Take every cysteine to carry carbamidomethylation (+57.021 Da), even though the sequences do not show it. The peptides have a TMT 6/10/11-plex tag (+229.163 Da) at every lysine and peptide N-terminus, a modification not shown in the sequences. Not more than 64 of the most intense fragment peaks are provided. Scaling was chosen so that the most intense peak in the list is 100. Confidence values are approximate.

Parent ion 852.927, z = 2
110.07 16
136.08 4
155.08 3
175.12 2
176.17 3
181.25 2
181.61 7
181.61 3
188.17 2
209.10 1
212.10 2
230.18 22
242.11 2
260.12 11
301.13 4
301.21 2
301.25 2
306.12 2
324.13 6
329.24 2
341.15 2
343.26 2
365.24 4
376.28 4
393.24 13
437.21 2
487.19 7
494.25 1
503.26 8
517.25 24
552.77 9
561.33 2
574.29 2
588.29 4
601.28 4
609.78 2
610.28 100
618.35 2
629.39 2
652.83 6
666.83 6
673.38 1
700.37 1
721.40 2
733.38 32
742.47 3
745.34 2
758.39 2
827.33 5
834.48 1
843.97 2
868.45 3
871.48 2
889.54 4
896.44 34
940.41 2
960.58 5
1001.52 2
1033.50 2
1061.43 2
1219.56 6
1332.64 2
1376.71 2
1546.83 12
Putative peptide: YPAGDYHADLLPGS
Confidence: 99%
PTMs: only the fixed ones; Chemical formula: C75[13C]4H114N17[15N]O24; Theoretical neutral mass: 1703.8358 Da; Bonds covered: 10 of 13; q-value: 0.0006; Protein: Intermembrane phospholipid transport system ATP-binding protein MlaF (mlaF, P63388); Location: 256-269; Residues whose order the peaks leave open: P2-A3, P12-S14
Marked peaks:
110.07 16 Imm-H
136.08 4 Imm-Y
155.08 3 PG internal
175.12 2 unknown
176.17 3 unknown
181.25 2 unknown
181.61 7 unknown
181.61 3 unknown
188.17 2 unknown
209.10 1 HA internal
212.10 2 unknown
230.18 22 unknown
242.11 2 y3-H2O
260.12 11 y3
301.13 4 YH internal
301.21 2 unknown
301.25 2 unknown
306.12 2 unknown
324.13 6 HAD internal
329.24 2 unknown
341.15 2 PAGD internal
343.26 2 unknown
365.24 4 a1
376.28 4 unknown
393.24 13 b1
437.21 2 HADL internal
487.19 7 DYHA internal
494.25 1 unknown
503.26 8 unknown
517.25 24 b7++
552.77 9 b8++
561.33 2 b3
574.29 2 unknown
588.29 4 unknown
601.28 4 b9-H2O++
609.78 2 unknown
610.28 100 b9++
618.35 2 b4
629.39 2 unknown
652.83 6 unknown
666.83 6 b10++
673.38 1 unknown
700.37 1 unknown
721.40 2 unknown
733.38 32 b5
742.47 3 unknown
745.34 2 unknown
758.39 2 unknown
827.33 5 unknown
834.48 1 unknown
843.97 2 unknown
868.45 3 a6
871.48 2 unknown
889.54 4 unknown
896.44 34 b6
940.41 2 unknown
960.58 5 unknown
1001.52 2 unknown
1033.50 2 b7
1061.43 2 unknown
1219.56 6 b9
1332.64 2 b10
1376.71 2 unknown
1546.83 12 unknown

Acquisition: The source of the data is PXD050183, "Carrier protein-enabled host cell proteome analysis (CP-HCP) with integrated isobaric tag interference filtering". Sample source (organism): Escherichia coli. DH5-alpha E. coli grown in LB, lysed, trypsin-digested, TMT-labelled and multiplexed with varying carrier proteome and BSA; analysed on Orbitrap Fusion by data-dependent MS2 or SPS-MS3 with real-time search. Sample details: strain: DH5-alpha; material: cell lysate digest; medium: LB broth. For digestion, trypsin was used. Note that the data were acquired on Orbitrap Fusion with HCD fragmentation.